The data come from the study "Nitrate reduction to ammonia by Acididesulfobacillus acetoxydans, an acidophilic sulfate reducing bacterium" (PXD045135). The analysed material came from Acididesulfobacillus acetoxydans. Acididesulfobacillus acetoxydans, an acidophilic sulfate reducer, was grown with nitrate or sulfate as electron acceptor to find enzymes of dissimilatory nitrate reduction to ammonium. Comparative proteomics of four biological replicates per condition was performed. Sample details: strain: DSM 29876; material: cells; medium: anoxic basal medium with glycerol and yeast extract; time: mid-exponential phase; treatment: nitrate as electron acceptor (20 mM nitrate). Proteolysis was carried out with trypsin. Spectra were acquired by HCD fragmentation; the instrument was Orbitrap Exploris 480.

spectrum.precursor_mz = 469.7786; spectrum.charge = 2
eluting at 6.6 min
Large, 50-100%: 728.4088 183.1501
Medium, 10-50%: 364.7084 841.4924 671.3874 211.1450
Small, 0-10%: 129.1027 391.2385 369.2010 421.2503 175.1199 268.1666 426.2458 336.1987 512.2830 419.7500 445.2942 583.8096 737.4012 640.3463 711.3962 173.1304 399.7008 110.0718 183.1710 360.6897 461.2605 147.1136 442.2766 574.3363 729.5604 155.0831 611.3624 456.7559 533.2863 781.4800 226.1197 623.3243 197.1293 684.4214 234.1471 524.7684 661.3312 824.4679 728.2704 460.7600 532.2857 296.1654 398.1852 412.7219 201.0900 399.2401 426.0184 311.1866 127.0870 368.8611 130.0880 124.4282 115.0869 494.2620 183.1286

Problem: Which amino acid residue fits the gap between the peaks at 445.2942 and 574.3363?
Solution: Between the peaks lies a gap of 129.0421, matching glutamate (E), for which the residue mass is 129.0426.

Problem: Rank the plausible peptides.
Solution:
- PIGPEAAKR | confident

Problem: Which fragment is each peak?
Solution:
m/z 127.09: internal GP-CO
m/z 155.08: internal GP
m/z 175.12: y1
m/z 183.15: a2
m/z 201.09: internal EA
m/z 211.15: b2
m/z 268.17: b3
m/z 336.20: y6^2
m/z 364.71: y7^2
m/z 421.25: y8^2
m/z 445.29: y4
m/z 461.26: precursor-NH3^2
m/z 494.26: b5
m/z 574.34: y5
m/z 671.39: y6
m/z 728.41: y7
m/z 824.47: y8-NH3
m/z 841.49: y8

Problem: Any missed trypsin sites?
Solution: The peptide has 1, after K8.